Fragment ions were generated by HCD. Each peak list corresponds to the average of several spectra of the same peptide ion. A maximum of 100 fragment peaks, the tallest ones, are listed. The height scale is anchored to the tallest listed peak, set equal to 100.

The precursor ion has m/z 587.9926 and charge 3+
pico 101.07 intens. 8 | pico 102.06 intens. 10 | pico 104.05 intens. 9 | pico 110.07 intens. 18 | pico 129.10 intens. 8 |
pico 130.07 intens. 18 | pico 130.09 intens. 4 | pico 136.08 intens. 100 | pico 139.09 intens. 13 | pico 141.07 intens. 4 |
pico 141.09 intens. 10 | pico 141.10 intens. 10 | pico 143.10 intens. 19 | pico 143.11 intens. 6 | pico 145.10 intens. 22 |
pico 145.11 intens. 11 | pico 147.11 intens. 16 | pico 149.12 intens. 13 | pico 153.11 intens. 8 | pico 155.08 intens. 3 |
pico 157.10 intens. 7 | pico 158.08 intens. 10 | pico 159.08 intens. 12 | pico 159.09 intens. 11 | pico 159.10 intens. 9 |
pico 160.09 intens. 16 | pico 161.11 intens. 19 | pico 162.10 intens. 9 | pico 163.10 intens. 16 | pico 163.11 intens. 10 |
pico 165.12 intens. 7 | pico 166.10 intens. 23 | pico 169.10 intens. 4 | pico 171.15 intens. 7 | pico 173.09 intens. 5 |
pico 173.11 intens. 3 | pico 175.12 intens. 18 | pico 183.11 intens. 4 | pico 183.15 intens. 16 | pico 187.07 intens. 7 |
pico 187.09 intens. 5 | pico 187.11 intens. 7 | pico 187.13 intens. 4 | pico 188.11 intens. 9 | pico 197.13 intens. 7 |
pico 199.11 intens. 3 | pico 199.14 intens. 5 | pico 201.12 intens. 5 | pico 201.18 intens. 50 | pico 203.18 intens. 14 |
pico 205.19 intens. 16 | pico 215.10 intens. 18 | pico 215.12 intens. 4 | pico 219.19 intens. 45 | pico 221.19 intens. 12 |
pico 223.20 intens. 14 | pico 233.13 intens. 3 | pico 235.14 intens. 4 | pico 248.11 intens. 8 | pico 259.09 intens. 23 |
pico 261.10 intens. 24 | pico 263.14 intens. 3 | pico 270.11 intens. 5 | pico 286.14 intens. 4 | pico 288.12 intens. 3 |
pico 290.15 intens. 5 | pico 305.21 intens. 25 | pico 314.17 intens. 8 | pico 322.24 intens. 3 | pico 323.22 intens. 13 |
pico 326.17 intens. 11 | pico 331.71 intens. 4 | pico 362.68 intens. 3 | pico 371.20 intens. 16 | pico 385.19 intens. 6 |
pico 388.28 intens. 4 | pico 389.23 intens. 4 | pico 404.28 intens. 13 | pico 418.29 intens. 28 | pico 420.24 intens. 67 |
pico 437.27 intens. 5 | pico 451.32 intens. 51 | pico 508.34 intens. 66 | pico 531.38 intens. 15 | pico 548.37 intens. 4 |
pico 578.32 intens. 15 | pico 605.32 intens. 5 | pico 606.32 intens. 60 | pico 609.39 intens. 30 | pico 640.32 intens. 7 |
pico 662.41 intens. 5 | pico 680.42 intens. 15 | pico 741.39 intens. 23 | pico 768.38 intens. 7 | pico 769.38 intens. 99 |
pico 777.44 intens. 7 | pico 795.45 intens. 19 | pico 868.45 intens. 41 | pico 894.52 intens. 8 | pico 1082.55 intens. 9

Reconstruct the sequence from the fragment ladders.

Precursor m/z 587.9926 at 3+ works out to 1760.956 Da neutral mass.

y series, reading in from the C-terminus, initial value water plus a proton (19.018):
y1 451.32: +432.30 = K(+304.21)
y2 508.34: +57.02 = G
y3 609.39: +101.05 = T
y4 680.42: +71.03 = A
y5 795.45: +115.03 = D
y6 894.52: +99.07 = V
Taking the last y ion from MH+ leaves 867.44 = unidentified residues

b ions: N-terminus first, starting mass one proton (1.007):
b1 420.24: +419.23 = D with the terminal +304.21
b2 606.32: +186.08 = W
b3 769.38: +163.06 = Y
b4 868.45: +99.07 = V
b6 1082.55: +214.10 = a gap that could be D + V

Match: (+304.21)-DWYVVDATGK(+304.21), calculated mass 1760.956 Da.

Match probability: 99%
Ions assigned: 451.32 (y(1)), 508.34 (y(2)), 609.39 (y(3)), 680.42 (y(4)), 795.45 (y(5)), 894.52 (y(6)), 420.24 (b(1)), 606.32 (b(2)), 769.38 (b(3)), 868.45 (b(4)), 1082.55 (b(6)), 662.41 (y(4)-H2O), 331.71 (y(4)-H2O^2+), 777.44 (y(5)-H2O), 389.23 (y(5)-H2O^2+), 578.32 (a(2)), 741.39 (a(3)), 141.07 (TG-H2O internal), 145.10 (AT-CO internal), 155.08 (AT-H2O internal), 159.08 (TG internal), 171.15 (VV-CO internal), 173.09 (AT internal), 187.07 (DA internal), 187.11 (VD-CO internal), 199.14 (VV internal), 215.10 (VD internal), 235.14 (YV-CO internal), 263.14 (YV internal), 270.11 (DAT-H2O internal), 286.14 (VDA internal), 288.12 (DAT internal), 314.17 (VVD internal), 136.08 (immonium Y), 159.09 (immonium W), 305.21 (intact tag)